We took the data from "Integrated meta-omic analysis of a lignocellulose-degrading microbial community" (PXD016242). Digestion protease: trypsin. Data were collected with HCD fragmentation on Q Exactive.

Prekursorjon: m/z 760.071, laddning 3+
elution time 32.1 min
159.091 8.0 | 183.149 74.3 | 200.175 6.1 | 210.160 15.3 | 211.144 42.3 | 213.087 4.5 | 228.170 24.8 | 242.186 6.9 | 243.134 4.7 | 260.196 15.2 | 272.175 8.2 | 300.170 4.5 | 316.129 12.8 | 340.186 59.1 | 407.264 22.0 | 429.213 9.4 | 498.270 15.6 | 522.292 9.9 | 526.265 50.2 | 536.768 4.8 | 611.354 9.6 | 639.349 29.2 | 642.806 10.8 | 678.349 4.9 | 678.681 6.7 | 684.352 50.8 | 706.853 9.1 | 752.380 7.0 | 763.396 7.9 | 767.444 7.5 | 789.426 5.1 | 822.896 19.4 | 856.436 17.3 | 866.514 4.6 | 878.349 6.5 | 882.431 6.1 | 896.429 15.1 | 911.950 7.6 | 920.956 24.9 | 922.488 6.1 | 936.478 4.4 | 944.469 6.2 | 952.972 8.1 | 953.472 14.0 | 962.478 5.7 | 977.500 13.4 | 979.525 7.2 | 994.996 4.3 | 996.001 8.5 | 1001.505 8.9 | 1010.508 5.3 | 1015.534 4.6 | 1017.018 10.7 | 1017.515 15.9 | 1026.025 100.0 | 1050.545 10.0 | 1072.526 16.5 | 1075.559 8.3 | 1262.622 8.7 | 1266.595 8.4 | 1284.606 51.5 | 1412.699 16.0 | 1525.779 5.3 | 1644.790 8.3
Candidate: KVPLEWIKPDGAGLTEDFIK plus a sodium ion in place of a proton (+21.982 Da), site not determined - 0.90
Source protein: Pyrophosphate--fructose 6-phosphate 1-phosphotransferase (pfp, A3DCA6) | Neutral mass: 2277.191 Da
Interpreted peaks: W immonium = 159.091, a2 = 200.175, b2-H2O = 210.160, b2-NH3 = 211.144, b2 = 228.170, y2-H2O = 242.186, LE internal = 243.134, y2 = 260.196, WI-CO internal = 272.175, WI internal = 300.170, EW internal = 316.129, PLE internal = 340.186, y3 = 407.264, LEW internal = 429.213, y4 = 522.292, PLEW internal = 526.265, PLEWI internal = 639.349, y12++ = 642.806, y18+++ = 684.352, y13++ = 706.853, y6 = 752.380, y14++ = 763.396, PLEWIK internal = 767.444, y15++ = 856.436, b7 = 866.514, y16-H2O++ = 911.950, y16++ = 920.956, y8 = 922.488, b17++ = 936.478, y17++ = 977.500, b18-NH3++ = 1001.505, y18-H2O++ = 1017.018, y18-NH3++ = 1017.515, y18++ = 1026.025, y10 = 1050.545, y19++ = 1075.559, y12-H2O = 1266.595, y12 = 1284.606, y13 = 1412.699, y14 = 1525.779